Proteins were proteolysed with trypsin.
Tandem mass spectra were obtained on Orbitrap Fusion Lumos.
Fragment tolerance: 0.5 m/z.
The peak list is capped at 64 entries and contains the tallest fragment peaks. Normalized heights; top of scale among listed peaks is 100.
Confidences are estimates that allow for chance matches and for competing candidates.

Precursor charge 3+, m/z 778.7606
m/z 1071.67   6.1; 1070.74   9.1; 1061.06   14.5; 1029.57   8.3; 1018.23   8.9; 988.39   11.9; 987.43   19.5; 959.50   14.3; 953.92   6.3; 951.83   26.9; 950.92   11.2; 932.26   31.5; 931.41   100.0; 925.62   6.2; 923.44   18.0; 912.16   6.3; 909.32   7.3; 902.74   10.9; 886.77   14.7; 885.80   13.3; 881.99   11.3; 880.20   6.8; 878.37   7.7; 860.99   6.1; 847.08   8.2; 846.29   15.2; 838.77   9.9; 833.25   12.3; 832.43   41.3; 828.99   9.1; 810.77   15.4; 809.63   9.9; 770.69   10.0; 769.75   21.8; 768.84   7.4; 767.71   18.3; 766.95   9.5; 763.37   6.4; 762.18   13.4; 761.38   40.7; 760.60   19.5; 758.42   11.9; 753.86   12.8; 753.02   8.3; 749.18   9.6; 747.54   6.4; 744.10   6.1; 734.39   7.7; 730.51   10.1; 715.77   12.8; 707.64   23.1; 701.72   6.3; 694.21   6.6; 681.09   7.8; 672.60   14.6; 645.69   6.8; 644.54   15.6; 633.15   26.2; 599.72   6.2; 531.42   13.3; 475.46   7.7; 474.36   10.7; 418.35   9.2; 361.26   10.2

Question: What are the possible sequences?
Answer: VNFIPTPPGFPNPAGIALLDQR (very strong)

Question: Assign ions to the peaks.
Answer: 361.26 is b3, 418.35 is y3, 474.36 is b4, 531.42 is y4, 644.54 is y5, 645.69 is y5 13C, 672.60 is b6, 681.09 is b13-H2O^2, 715.77 is y6, 769.75 is b7, 770.69 is b7 13C, 810.77 is b16^2 or y7-H2O, 832.43 is y16^2, 846.29 is b17^2, 885.80 is y8, 902.74 is b18^2, 931.41 is y18^2, 959.50 is b19^2, 1070.74 is b10, 1071.67 is b10 13C

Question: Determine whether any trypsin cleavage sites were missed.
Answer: There are none.

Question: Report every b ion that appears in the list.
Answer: b3, b4, b6, b7, b10, b17, b18 and b19.

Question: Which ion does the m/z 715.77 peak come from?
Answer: The signal at m/z 715.77 is annotated y6: the last 6 residues (ALLDQR), charge 1+.